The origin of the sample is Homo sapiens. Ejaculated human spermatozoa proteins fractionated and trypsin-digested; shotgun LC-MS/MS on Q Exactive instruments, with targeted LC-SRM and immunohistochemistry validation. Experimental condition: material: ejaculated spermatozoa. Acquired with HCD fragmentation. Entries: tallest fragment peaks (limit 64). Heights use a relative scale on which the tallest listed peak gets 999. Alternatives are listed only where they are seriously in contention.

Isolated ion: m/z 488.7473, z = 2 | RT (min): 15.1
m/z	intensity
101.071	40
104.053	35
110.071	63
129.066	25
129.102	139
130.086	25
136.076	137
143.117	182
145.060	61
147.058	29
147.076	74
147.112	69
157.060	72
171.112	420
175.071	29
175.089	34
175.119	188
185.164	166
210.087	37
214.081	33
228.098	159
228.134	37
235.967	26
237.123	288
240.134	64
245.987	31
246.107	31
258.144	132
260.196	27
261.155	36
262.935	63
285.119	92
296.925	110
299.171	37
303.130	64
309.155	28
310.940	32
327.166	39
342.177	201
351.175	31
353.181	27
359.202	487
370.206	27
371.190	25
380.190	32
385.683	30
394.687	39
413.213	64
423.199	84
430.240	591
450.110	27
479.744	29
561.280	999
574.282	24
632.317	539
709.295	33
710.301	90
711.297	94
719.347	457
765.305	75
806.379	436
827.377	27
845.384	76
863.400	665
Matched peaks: 175.119 [y_1], 359.202 [y_3], 430.240 [y_4], 561.280 [y_5], 632.317 [y_6], 719.347 [y_7], 806.379 [y_8], 863.400 [y_9], 171.112 [b_2], 258.144 [b_3], 342.177 [y_3-NH3], 413.213 [y_4-NH3], 351.175 [y_7-H2O 2+], 394.687 [y_8-H2O 2+], 845.384 [y_9-H2O], 423.199 [y_9-H2O 2+], 240.134 [b_3-H2O], 327.166 [b_4-H2O], 143.117 [a_2], 479.744 [precursor-H2O 2+], 145.060 [int(GS)], 147.076 [int(SS-CO)], 157.060 [int(SS-H2O)], 175.071 [int(SS)], 228.098 [int(SSA-H2O)], 246.107 [int(SSA)], 303.130 [int(GSSA)], 104.053 [M immonium]
Suggested sequence: LGSSAMAPSR
How sure: almost certain
Next best: n/a
Modifications: none; Formula: C39H69N13O14S; Theoretical neutral mass: 975.4808 Da; Explained intensity: 75%; Backbone bonds with an ion: 8 of 9; Observed mass: 975.480 Da; Residues the ladder does not order: P8-S9